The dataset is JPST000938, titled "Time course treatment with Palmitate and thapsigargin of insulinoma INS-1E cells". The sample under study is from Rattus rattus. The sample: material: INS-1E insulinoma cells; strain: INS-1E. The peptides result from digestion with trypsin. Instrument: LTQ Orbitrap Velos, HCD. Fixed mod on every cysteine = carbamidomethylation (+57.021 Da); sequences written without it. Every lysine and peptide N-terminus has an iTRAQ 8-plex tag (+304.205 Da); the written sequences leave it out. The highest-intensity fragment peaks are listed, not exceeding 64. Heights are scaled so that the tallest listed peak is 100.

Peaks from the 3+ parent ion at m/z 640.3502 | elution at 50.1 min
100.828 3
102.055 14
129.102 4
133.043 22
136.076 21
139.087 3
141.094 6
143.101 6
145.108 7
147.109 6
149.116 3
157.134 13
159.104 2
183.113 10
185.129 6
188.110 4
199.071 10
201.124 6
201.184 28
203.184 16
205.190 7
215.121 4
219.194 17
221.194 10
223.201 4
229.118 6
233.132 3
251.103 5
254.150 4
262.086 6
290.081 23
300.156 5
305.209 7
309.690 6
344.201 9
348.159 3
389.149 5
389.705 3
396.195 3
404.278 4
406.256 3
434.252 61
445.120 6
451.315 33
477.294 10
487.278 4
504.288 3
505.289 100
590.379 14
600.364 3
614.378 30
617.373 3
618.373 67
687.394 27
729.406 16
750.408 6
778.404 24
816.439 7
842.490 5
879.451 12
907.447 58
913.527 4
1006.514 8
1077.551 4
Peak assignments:
ion	m/z
y1	451.315
y2	614.378
y3	729.406
y4	842.490
y5	913.527
b1	434.252
b2	505.289
b3	618.373
b4	778.404
b5	907.447
b6	1006.514
b7	1077.551
b2-H2O	487.278
b3-H2O	600.364
a1	406.256
a2	477.294
a3	590.379
a4	750.408
a5	879.451
int. AI-CO	157.134
int. AI	185.129
int. EV-CO	201.124
int. EV	229.118
int. CE-CO	262.086
int. CE	290.081
int. EVA	300.156
int. CEV	389.149
Imm-E	102.055
Imm-C(cam)	133.043
Imm-Y	136.076
cleaved tag	305.209
Possible identities: {"EAICEVALDYK": "99%"}
Molecular formula: C71[13C]14H139N19[15N]2O26S | Calculated monoisotopic mass: 1918.0331 Da | Precursor mass error: -2.3 ppm | Intensity explained: 72% | Cleavages seen: 10 of 10 | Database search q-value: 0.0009 | Neutral mass: 1918.029 Da | Residues the ladder does not order: none